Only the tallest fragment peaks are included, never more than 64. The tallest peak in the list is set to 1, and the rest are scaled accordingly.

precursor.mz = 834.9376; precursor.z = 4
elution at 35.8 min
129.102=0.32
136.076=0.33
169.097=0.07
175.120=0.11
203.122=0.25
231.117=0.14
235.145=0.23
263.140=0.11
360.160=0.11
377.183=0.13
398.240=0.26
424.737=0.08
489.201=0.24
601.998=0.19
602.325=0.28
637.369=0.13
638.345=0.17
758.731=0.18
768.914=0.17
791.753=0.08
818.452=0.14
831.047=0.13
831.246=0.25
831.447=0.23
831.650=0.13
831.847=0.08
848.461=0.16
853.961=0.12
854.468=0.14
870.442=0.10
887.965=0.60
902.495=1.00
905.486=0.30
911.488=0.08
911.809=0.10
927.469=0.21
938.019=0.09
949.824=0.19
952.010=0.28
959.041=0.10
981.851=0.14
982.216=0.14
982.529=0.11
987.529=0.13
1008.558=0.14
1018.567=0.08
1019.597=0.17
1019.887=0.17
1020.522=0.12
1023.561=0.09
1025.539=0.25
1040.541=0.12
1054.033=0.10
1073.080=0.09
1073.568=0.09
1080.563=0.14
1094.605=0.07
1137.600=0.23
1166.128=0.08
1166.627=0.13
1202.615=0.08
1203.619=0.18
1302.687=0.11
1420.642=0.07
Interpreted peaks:
* 175.12 = y1 +R
* 768.91 = y12^2+
* 818.45 = y13^2+ +V
* 853.96 = y14^2+ +A
* 902.50 = y15^2+ +P
* 602.00 = y15^3+
* 959.04 = y16^2+ +L
* 1023.56 = y17^2+ +E
* 1137.60 = y19^2+ +DI
* 1166.13 = y20^2+ +G
* 911.49 = y24^3+
* 949.82 = y25^3+ +D
* 987.53 = y26^3+ +L
* 1025.54 = y27^3+ +N
* 263.14 = b2 +VY
* 377.18 = b3 +N
* 1420.64 = b13
* 360.16 = b3-NH3
* 235.15 = a2
* 136.08 = Imm-Y
* 854.47 = y14^2+ M+1
* 1166.63 = y20^2+ M+1
Peptide: VYNLDGSEKGDIELPAVFEAEYRPDLIKR (good)
PTMs: none
Molecular formula: C150H234N38O48
Monoisotopic mass: 3335.7038 Da
Mass error: +5.2 ppm
Matched intensity: 37%
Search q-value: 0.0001
Protein's organism: Methanococcus maripaludis
Observed mass: 3335.721 Da
Stretches of unproven order: V1-Y2, G6-K9, D11-I12, F18-K28

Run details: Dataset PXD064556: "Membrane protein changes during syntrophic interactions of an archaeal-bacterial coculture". Organisms in this study: Nitratidesulfovibrio vulgaris str. Hildenborough and Methanococcus maripaludis S2. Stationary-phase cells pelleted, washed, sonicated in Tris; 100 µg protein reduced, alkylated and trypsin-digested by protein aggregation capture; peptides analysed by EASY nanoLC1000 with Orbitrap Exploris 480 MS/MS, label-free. Experimental condition: treatment: monoculture; material: whole cells; medium: CCMA medium, anaerobic, 37 °C; time: stationary phase. Digested with trypsin. The mass spectrometer used was Orbitrap Exploris 480, with HCD as the fragmentation method.